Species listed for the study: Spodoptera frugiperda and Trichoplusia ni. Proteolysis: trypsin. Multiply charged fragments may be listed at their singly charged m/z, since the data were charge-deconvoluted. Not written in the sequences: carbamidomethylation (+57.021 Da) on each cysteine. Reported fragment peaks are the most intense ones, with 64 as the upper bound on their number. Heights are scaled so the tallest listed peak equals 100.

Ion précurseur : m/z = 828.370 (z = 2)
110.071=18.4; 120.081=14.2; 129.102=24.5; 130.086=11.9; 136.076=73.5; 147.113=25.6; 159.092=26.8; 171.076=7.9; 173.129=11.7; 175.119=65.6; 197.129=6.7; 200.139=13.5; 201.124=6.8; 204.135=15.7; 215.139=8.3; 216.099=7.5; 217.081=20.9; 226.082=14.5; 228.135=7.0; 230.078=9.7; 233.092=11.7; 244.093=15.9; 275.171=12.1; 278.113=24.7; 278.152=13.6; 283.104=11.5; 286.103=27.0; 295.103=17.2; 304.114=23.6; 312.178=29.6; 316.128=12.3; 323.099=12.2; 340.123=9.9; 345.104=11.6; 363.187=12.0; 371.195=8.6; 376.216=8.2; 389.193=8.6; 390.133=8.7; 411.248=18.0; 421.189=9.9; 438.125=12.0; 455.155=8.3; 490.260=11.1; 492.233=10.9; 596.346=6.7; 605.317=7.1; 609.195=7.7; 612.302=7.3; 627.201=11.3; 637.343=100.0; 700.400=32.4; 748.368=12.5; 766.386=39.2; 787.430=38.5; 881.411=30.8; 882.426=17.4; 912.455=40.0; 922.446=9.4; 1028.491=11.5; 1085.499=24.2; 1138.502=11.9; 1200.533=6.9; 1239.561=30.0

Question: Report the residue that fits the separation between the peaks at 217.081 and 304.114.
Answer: Taking the difference yields 87.033, in agreement with serine (S), residue mass 87.032.

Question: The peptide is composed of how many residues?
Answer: It contains 15 residues.

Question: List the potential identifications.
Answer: TDSITSESTEIETDK
Match probability: 90%

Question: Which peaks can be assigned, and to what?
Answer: [(129.10, "y_1-H2O"), (130.09, "y_1-NH3"), (147.11, "y_1"), (217.08, "b_2"), (286.10, "b_3-H2O"), (304.11, "b_3"), (363.19, "y_3"), (492.23, "y_4"), (605.32, "y_5"), (922.45, "y_8"), (1138.50, "y_10"), (1239.56, "y_11")]

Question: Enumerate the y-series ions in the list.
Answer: y1, y3, y4, y5, y8, y10 and y11.

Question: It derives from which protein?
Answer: Muscle-specific protein 300 kDa isoform X1 (LOC118265080, A0A9R0F4L3, Spodoptera frugiperda), residues 13915 to 13929 (shared; other genes: 1).